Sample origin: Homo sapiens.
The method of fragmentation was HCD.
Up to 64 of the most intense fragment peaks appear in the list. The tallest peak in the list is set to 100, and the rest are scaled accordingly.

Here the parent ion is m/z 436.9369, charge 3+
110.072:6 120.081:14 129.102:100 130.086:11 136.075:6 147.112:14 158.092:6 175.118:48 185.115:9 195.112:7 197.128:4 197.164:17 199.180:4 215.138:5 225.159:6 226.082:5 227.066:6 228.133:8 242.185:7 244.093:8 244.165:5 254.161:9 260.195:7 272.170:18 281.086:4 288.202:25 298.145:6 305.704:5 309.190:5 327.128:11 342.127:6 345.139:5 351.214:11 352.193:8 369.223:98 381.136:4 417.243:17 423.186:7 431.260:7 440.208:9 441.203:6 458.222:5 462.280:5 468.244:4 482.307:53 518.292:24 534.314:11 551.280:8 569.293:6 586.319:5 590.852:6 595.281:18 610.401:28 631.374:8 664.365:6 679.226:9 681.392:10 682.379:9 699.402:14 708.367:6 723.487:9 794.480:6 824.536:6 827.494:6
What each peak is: 175.118 (y1 +R) | 272.170 (y2 +P) | 369.223 (y3 +P) | 185.115 (y3^2) | 482.307 (y4 +L) | 610.401 (y5 +K) | 305.704 (y5^2) | 723.487 (y6 +L) | 824.536 (y7 +T) | 534.314 (y9^2 +NE) | 590.852 (y10^2 +I) | 242.185 (b2 +KI) | 586.319 (b5 +NET) | 699.402 (b6 +L) | 827.494 (b7 +K) | 158.092 (y1-NH3) | 254.161 (y2-H2O) | 351.214 (y3-H2O) | 352.193 (y3-NH3) | 225.159 (b2-NH3) | 468.244 (b4-NH3) | 569.293 (b5-NH3) | 681.392 (b6-H2O) | 682.379 (b6-NH3) | 462.280 (b8-NH3^2) | 431.260 (p-NH3^3) | 195.112 (internal-PP) | 197.128 (internal-TL-H2O) | 215.138 (internal-TL) | 226.082 (internal-NE-H2O) | 228.133 (internal-IN) | 244.093 (internal-NE) | 327.128 (internal-NET-H2O) | 345.139 (internal-NET) | 458.222 (internal-INET)
Likeliest peptide: KINETLKLPPR (99%)
Modified residues: none; Elemental formula: C59H105N17O16; Intensity explained: 56%; Bonds covered: 9 of 10; From protein: Alpha-parvin (PARVA, Q9NVD7); Protein positions: 163-173